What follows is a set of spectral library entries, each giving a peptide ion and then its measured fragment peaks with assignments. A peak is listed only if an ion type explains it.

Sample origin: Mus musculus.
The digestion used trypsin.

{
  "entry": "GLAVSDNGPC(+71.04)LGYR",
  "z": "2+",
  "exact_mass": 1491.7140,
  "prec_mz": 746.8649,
  "msms": [[136.076,91,"immonium Y"],[143.118,429,"a2"],[171.113,560,"b2"],[175.120,146,"y1"],[187.108,39,"internal-VS"],[230.076,25,"internal-DN"],[240.135,29,"internal-AVS-H2O"],[242.150,823,"b3"],[258.145,66,"internal-AVS"],[313.223,126,"a4"],[338.181,48,"y2"],[341.219,65,"b4"],[373.174,20,"internal-AVSD"],[374.132,19,"internal-SDNG"],[395.203,281,"y3"],[428.253,18,"b5"],[508.289,91,"y4"],[682.332,34,"y5"],[779.385,275,"y6"],[836.407,371,"y7"],[933.427,43,"y8-NH3"],[950.450,365,"y8"],[1048.453,35,"y9-NH3"],[1065.475,260,"y9"],[1134.495,69,"y10-H2O"],[1135.483,113,"y10-NH3"],[1152.507,1000,"y10"],[1251.576,177,"y11"],[1322.621,77,"y12"]]
}
Match confidence: strong

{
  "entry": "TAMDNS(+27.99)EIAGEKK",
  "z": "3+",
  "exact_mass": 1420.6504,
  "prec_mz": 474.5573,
  "msms": [[102.055,150,"immonium E"],[104.053,283,"immonium M"],[129.102,920,"y1-H2O"],[130.087,337,"y1-NH3"],[145.097,1000,"a2"],[147.113,599,"y1"],[155.081,106,"b2-H2O"],[173.092,342,"b2"],[275.207,222,"y2"],[461.274,237,"y4"],[532.310,506,"y5"],[559.770,128,"y10++"],[625.290,117,"y11++"],[645.392,184,"y6"],[774.435,76,"y7"],[889.460,68,"y8"],[1003.507,143,"y9"],[1118.522,197,"y10"]]
}
Match confidence: strong

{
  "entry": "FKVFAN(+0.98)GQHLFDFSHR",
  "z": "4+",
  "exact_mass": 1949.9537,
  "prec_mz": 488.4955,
  "msms": [[110.072,157,"immonium H"],[120.081,1000,"immonium F"],[175.119,226,"y1"],[200.106,32,"y3++"],[273.642,38,"y4++"],[276.170,122,"b2"],[312.178,74,"y2"],[375.238,73,"b3"],[399.210,130,"y3"],[529.760,70,"y8++"],[546.276,151,"y4"],[622.299,118,"y10++"],[661.305,76,"y5"],[671.305,50,"y11-NH3++"],[679.815,174,"y11++"],[706.326,33,"y12-H2O++"],[706.827,47,"y12-H2O++ isotope"],[715.331,178,"y12++"],[788.867,66,"y13++"],[789.371,71,"y13++ isotope"],[808.373,190,"y6"],[921.454,109,"y7"],[1058.511,41,"y8"]]
}
Match confidence: very strong

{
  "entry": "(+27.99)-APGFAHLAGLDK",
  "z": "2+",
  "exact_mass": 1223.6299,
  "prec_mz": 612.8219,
  "msms": [[110.072,531,"immonium H"],[120.081,892,"immonium F"],[129.102,890,"y1-H2O"],[130.086,383,"y1-NH3"],[147.113,663,"y1"],[155.081,145,"internal-PG"],[169.096,70,"a2"],[197.092,474,"b2"],[209.102,78,"internal-AH"],[226.119,170,"a3"],[242.149,76,"internal-LAG"],[244.129,75,"y2-H2O"],[251.149,137,"internal-HL"],[254.113,1000,"b3"],[262.140,479,"y2"],[322.189,131,"internal-AHL"],[373.186,280,"a4"],[377.218,156,"y7++"],[401.182,335,"b4"],[412.735,74,"y8++"],[432.246,259,"y4"],[472.216,125,"b5"],[486.268,106,"y9++"],[503.282,540,"y5"],[510.246,68,"internal-PGFAH"],[514.778,102,"y10++"],[563.306,815,"y11++"],[581.280,161,"a6"],[603.814,80,"precursor-H2O++"],[609.277,457,"b6"],[616.367,502,"y6"],[694.366,119,"a7"],[722.360,276,"b7"],[753.425,641,"y7"],[793.402,188,"b8"],[824.461,670,"y8"],[850.422,284,"b9"],[971.534,190,"y9"],[1028.551,447,"y10"],[1078.541,128,"b11"]]
}
Match confidence: strong

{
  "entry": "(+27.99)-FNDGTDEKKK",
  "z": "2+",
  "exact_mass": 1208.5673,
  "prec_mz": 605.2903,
  "msms": [[120.081,437,"immonium F"],[129.102,1000,"y1-H2O"],[130.086,303,"y1-NH3"],[147.113,509,"y1"],[148.076,432,"a1"],[176.070,176,"b1"],[256.090,59,"internal-DGT-H2O"],[257.198,207,"y2-H2O"],[262.115,101,"a2"],[272.099,125,"b2-H2O"],[274.101,65,"internal-DGT"],[275.208,336,"y2"],[290.113,502,"b2"],[386.236,70,"internal-EKK"],[387.124,130,"b3-H2O"],[388.108,105,"b3-NH3"],[394.219,173,"y7-H2O++"],[403.218,321,"y7++"],[403.300,207,"y3"],[405.134,152,"b3"],[445.129,80,"b4-NH3"],[451.726,109,"y8-H2O++"],[460.731,156,"y8++"],[462.157,86,"b4"],[509.241,104,"y9-NH3++"],[514.328,87,"y4-H2O"],[532.344,250,"y4"],[596.287,425,"precursor-H2O++"],[596.776,513,"precursor-NH3++"],[647.377,205,"y5"],[748.419,207,"y6"],[787.417,103,"y7-H2O"],[805.440,646,"y7"],[920.469,482,"y8"]]
}
Match confidence: strong